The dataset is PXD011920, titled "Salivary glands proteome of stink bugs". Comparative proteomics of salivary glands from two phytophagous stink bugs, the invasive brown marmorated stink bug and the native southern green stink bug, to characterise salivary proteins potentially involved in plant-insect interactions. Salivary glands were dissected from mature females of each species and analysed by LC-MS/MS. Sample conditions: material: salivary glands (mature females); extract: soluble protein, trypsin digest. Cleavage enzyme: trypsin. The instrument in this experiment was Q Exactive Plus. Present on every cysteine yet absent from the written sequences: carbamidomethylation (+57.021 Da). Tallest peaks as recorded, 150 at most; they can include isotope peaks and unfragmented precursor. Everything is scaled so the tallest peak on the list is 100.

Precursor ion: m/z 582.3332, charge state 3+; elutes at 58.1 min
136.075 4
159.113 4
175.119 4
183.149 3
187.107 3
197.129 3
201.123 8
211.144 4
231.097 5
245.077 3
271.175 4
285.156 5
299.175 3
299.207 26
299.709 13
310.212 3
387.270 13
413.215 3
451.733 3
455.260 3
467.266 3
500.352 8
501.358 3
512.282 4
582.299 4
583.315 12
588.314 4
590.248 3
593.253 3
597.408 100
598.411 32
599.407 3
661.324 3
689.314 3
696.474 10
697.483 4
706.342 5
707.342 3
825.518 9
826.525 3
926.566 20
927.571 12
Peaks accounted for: 175.119 is y1, 387.270 is y3, 500.352 is y4, 597.408 is y5, 299.207 is y5^2, 696.474 is y6, 825.518 is y7, 926.566 is y8, 187.107 is b2, 593.253 is b5, 706.342 is b6, 271.175 is y2-17, 689.314 is b6-17, 159.113 is a2, 183.149 is PL-28 internal, 197.129 is VP internal, 211.144 is PL internal, 231.097 is TE internal, 310.212 is VPL internal, 136.075 is imm Y, 299.709 is y5^2 iso1, 501.358 is y4 iso1, 598.411 is y5 iso1, 697.483 is y6 iso1, 707.342 is b6 iso1, 826.525 is y7 iso1, 927.571 is y8 iso1
Putative peptide: VSYENLLTEVPLVIR 0.99
Modified residues: none
Chemical formula: C80H133N19O24
Mass error: +0.4 ppm
Bond coverage: 10 of 14
Neutral mass: 1743.978 Da